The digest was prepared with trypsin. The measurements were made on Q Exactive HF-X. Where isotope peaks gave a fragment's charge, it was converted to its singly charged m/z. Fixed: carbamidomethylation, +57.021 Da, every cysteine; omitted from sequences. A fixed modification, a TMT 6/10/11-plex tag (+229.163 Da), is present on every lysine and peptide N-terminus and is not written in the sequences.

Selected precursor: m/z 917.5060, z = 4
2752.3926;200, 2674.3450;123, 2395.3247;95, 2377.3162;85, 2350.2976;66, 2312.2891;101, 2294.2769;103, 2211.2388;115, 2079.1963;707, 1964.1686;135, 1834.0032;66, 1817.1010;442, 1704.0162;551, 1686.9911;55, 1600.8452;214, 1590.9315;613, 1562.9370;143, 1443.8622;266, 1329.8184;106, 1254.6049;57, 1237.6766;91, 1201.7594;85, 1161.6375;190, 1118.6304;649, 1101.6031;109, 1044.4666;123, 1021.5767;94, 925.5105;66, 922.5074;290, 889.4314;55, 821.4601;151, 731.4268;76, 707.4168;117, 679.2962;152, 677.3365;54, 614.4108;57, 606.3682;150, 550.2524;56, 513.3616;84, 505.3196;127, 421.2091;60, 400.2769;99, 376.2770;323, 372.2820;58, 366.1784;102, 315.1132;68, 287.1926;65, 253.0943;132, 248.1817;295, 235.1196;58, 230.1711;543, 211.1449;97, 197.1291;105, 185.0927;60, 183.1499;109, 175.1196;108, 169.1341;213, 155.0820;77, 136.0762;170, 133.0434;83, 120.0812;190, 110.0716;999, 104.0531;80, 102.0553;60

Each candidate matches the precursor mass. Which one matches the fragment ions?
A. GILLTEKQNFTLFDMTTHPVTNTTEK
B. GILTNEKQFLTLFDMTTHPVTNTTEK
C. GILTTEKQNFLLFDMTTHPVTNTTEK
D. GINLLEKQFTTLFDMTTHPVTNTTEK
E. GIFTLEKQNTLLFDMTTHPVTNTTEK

C
Matching b and y ions: 15 for A, 16 for B, 20 for C, 14 for D and 15 for E.

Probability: 99%
Peak identities: E immonium (102.0553), M immonium (104.0531), H immonium (110.0716), F immonium (120.0812), internal-PV-CO (169.1341), internal-PV (197.1291), whole tag (230.1711), internal-HP (235.1196), b1 (287.1926), a2 (372.2820), y1 (376.2770), b2 (400.2769), y2 (505.3196), b3 (513.3616), y3 (606.3682), b4 (614.4108), y4 (707.4168), y5 (821.4601), y6 (922.5074), y7 (1021.5767), y8-NH3 (1101.6031), y8 (1118.6304), b7 (1201.7594), y9-H2O (1237.6766), b8 (1329.8184), b9 (1443.8622), a10 (1562.9370), b10 (1590.9315), b11-NH3 (1686.9911), b11 (1704.0162), b12 (1817.1010), p^2+ (1834.0032), b13 (1964.1686), b14 (2079.1963), b16-NH3 (2294.2769), b17-NH3 (2395.3247)